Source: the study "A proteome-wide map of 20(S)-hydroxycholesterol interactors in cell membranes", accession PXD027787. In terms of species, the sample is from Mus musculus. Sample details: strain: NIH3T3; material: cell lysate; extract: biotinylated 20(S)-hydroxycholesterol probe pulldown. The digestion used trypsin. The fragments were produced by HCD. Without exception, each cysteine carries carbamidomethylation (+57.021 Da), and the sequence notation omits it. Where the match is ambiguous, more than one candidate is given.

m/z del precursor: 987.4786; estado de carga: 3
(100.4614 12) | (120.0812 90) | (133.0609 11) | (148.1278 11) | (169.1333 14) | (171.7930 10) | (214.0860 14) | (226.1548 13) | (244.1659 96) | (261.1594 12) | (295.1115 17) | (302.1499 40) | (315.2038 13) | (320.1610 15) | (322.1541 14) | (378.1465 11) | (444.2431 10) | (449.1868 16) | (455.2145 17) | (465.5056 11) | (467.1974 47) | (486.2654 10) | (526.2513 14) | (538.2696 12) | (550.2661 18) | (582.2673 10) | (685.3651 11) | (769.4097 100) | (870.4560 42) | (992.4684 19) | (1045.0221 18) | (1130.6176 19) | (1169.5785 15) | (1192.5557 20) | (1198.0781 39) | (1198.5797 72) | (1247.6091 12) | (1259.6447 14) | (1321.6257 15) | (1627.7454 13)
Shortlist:
#1 ATFM[Oxidation]VGSYGPRPEEYEFLTPVEEAPK - 0.90
Modified residues: oxidation on M4
Theoretical neutral mass: 2959.3950 Da
Mass error: +6.4 ppm
Share of listed intensity explained: 74%
Backbone bonds with an ion: 11 of 25
Source protein: Rho GDP-dissociation inhibitor 2 (Arhgdib, Q61599)
Position in protein: 138-163
Species: Mus musculus
Precursor neutral mass: 2959.414 Da
Marked peaks:
(100.4614 12) "?" | (120.0812 90) "F immonium" | (133.0609 11) "?" | (148.1278 11) "?" | (169.1333 14) "?" | (171.7930 10) "?" | (214.0860 14) "?" | (226.1548 13) "y2-H2O" | (244.1659 96) "y2" | (261.1594 12) "int(FL)" | (295.1115 17) "int(FM[Oxidation])" | (302.1499 40) "b3-H2O" | (315.2038 13) "y3" | (320.1610 15) "b3" | (322.1541 14) "?" | (378.1465 11) "?" | (444.2431 10) "y4" | (449.1868 16) "b4-H2O" | (455.2145 17) "int(PVEE)" | (465.5056 11) "?" | (467.1974 47) "b4" | (486.2654 10) "?" | (526.2513 14) "int(PVEEA)" | (538.2696 12) "?" | (550.2661 18) "?" | (582.2673 10) "?" | (685.3651 11) "?" | (769.4097 100) "y7" | (870.4560 42) "y8" | (992.4684 19) "?" | (1045.0221 18) "?" | (1130.6176 19) "y10" | (1169.5785 15) "y20++" | (1192.5557 20) "?" | (1198.0781 39) "y21++" | (1198.5797 72) "y21++ 13C" | (1247.6091 12) "y22++" | (1259.6447 14) "y11" | (1321.6257 15) "?" | (1627.7454 13) "?"